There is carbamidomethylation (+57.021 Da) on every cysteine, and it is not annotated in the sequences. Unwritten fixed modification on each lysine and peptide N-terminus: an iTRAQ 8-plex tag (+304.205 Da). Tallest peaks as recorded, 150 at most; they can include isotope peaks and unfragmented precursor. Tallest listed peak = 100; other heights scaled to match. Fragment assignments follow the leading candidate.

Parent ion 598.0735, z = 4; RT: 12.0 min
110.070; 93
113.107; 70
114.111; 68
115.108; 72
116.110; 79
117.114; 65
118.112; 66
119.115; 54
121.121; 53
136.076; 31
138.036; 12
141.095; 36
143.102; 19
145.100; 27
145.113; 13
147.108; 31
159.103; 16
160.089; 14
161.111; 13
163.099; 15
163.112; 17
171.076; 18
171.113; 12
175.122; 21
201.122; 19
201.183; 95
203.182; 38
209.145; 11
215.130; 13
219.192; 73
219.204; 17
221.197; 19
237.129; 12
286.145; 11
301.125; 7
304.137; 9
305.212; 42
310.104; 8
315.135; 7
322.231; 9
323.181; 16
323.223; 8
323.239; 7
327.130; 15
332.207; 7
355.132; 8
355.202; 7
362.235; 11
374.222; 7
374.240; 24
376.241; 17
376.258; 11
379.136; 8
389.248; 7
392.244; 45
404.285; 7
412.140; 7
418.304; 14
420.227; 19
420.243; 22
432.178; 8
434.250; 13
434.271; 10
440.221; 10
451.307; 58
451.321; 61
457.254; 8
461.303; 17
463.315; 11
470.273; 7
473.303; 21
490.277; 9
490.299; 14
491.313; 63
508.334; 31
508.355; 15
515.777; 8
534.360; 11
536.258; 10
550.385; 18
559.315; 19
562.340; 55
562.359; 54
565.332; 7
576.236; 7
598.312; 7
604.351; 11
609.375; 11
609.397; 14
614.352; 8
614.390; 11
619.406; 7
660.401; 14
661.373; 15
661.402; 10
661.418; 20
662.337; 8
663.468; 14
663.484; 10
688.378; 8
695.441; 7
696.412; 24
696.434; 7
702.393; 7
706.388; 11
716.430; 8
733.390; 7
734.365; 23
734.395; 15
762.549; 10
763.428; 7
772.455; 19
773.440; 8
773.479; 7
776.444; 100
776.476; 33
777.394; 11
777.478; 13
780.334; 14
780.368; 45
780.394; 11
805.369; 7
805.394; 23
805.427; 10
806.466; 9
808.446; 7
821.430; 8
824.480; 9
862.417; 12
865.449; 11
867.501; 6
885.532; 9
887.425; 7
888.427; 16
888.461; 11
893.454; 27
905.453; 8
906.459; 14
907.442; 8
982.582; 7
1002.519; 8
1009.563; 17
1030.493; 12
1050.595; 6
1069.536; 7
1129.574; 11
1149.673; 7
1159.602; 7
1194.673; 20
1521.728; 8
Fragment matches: b5 776.444, tag reporter 116.110, tag reporter 115.108, tag reporter 113.107, tag reporter 114.111, tag reporter 118.112, tag reporter 117.114, b2 491.313, y1 451.321, b3 562.359, tag reporter 119.115, tag reporter 121.121, b1 392.244, cleaved tag 305.212, y2 508.334, y4 696.412, b2-18 473.303, b4 661.418, y3 609.397, a2 463.315, a3 534.360, y5-18 806.466, y5 824.480, y15-18^2 905.453
Best hit: SVAVDIGSTSNETQSTGK (99%)
PTMs: only the fixed ones; Chemical formula: C85[13C]14H169N27[15N]2O38; Theoretical neutral mass: 2388.2594 Da; Cleavages seen: 10 of 17; Neutral mass: 2388.265 Da

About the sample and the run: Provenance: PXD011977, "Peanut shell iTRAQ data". The sample comes from Arachis hypogaea. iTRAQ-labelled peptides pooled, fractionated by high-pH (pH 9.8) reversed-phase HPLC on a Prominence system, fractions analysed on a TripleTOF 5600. Experimental condition: run type: fraction series; material: shell; extract: high-pH reversed-phase peptide fraction; itraq channels: mixed treatment conditions. Protease: trypsin. The instrument was TripleTOF 5600.